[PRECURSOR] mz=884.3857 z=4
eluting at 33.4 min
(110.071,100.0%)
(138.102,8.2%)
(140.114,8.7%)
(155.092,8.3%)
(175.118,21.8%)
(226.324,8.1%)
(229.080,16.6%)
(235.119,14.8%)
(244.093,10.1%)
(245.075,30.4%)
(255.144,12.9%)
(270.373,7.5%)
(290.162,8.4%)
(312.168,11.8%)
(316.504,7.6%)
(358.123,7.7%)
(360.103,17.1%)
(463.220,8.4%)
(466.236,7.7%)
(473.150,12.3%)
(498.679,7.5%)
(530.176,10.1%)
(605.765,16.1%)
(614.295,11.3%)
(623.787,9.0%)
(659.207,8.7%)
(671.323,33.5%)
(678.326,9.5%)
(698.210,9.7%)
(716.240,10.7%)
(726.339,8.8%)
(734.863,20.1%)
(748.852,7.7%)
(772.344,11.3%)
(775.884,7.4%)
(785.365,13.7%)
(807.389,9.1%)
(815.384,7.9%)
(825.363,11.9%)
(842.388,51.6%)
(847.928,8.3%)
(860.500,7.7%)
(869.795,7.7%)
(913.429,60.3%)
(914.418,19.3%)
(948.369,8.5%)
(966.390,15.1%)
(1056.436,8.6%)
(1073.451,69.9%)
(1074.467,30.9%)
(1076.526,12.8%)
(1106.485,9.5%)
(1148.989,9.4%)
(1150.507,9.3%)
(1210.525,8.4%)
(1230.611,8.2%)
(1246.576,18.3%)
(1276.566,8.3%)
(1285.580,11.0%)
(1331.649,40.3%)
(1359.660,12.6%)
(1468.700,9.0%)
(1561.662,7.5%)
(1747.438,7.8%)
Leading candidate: [Acetyl]-ADEDGEGIHPSAPHRNGGGGGGSGLHC[Carbamidomethyl]AGNGGGGGGGPR [0.90]
Modifications: acetylation on the N-terminus and carbamidomethylation on C27 | Calculated mass: 3533.5224 Da | Precursor error: -2.5 ppm | Bond coverage: 16 of 38 | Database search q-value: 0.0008 | Source protein: Sorting nexin-27 (Snx27, Q3UHD6) | Protein's organism: Mus musculus | Neutral mass: 3533.514 Da
Fragment ions: imm(H) (110.071), y1 (175.118), b2 (229.080), int. HP (235.119), int. GEG (244.093), int. DE (245.075), y2-NH3 (255.144), y3-NH3 (312.168), b3 (358.123), int. DED (360.103), b4 (473.150), b5 (530.176), y14++ (605.765), y8 (614.295), b6 (659.207), y9 (671.323), b7 (716.240), y10 (785.365), y11-NH3 (825.363), y11 (842.388), y12 (913.429), b9-H2O (948.369), b9 (966.390), y13-NH3 (1056.436), y13 (1073.451), b24++ (1106.485), y27-NH3++ (1148.989), y14 (1210.525), y30-NH3++ (1276.566)

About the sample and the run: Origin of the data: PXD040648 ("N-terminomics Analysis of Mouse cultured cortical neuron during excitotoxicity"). Derived from Mus musculus. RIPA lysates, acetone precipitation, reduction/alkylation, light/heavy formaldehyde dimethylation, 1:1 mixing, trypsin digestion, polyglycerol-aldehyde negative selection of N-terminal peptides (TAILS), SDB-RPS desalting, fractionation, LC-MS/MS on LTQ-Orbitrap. Conditions of this sample: strain: C57BL/6; material: primary cortical neurons (embryonic, 7 days in vitro); medium: neurobasal medium with B27; extract: N-terminal peptide enrichment (TAILS); fraction: fraction 2. Peptides were produced with trypsin as the protease. Data were collected with HCD fragmentation on LTQ Orbitrap.